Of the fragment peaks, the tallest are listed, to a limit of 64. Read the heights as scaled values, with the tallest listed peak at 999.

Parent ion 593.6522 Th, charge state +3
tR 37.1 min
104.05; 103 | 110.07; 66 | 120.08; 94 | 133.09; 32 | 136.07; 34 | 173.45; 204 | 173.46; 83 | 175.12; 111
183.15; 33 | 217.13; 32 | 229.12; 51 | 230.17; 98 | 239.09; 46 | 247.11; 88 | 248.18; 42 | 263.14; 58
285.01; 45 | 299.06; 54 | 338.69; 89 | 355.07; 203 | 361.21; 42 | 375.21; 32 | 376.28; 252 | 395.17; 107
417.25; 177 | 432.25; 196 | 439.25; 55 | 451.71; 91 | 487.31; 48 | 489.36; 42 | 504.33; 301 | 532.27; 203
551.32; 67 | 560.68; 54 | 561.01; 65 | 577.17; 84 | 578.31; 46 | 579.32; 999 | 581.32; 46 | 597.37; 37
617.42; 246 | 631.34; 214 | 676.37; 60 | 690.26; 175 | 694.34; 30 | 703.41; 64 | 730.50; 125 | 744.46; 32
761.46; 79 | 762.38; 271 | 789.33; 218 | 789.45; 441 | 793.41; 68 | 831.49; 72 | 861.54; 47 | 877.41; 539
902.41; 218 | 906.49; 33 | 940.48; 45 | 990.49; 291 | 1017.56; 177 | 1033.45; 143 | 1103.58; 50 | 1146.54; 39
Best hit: [TMT6plex]-MAFPLLDMVDLER (confidence 99%)
PTMs: a TMT 6/10/11-plex tag on the N-terminus
Chemical formula: C77[13C]4H132N17[15N]O22S2
Monoisotopic mass: 1777.9310 Da
Error: +2.1 ppm
Taxon: Homo sapiens
Residues the ladder does not order: L11-E12
Interpreted peaks:
104.05,Imm-M
120.08,Imm-F
175.12,y1
229.12,int(LD)
230.17,tag ion
361.21,b1
417.25,y3
432.25,b2
439.25,int(PLLD)
532.27,y4
551.32,a3
579.32,b3
631.34,y5
676.37,b4
761.46,a5
762.38,y6
789.45,b5
877.41,y7
990.49,y8
1017.56,b7
1103.58,y9

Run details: Source species: Homo sapiens. Experimental condition: material: sperm from semen; clinical group: normal. The protein sample was treated with trypsin for digestion. MS2 spectra: HCD, acquired on Orbitrap Fusion.